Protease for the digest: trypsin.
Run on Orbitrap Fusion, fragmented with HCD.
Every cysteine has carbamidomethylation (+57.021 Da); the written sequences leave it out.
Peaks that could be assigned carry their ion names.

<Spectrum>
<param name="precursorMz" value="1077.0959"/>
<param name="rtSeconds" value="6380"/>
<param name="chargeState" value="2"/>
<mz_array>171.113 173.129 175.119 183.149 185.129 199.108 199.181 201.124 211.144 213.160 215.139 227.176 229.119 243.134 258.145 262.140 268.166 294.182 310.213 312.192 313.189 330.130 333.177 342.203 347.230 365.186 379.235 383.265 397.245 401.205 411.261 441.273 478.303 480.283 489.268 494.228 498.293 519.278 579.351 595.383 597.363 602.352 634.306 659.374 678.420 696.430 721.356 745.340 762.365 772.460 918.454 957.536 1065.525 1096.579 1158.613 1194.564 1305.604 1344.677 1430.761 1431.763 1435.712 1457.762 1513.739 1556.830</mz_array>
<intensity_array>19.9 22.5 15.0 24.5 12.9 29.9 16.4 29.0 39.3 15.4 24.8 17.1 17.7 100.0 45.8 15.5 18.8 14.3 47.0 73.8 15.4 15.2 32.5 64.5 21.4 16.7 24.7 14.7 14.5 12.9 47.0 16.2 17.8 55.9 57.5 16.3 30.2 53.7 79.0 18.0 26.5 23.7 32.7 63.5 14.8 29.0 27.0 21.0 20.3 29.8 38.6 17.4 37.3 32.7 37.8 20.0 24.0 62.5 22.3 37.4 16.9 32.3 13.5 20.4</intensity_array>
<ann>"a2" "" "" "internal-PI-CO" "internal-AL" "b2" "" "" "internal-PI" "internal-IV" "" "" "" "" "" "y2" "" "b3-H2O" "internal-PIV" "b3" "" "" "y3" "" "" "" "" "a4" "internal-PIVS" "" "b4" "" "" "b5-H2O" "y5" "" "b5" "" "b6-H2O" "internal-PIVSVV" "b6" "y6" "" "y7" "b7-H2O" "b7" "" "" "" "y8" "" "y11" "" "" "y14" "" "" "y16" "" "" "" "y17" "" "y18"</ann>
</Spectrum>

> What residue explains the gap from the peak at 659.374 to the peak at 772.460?
Spacing 113.086 -> leucine or isoleucine (L/I), residue mass 113.084.

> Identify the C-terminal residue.
Residue: lysine (K).

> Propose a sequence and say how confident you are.
* TPIVSVVIGEGGSGGALGLGVADK, 99%
Another precursor seems to contribute: SLGMEEALQEFGVQDGDTVK, 2+, precursor 1077.01. Ions: b2 201.124, b3 258.145, y3 347.230, y5 519.278, y6 634.306, y7 762.365, y9 918.454, y10 1065.525, y11 1194.564, y13 1435.712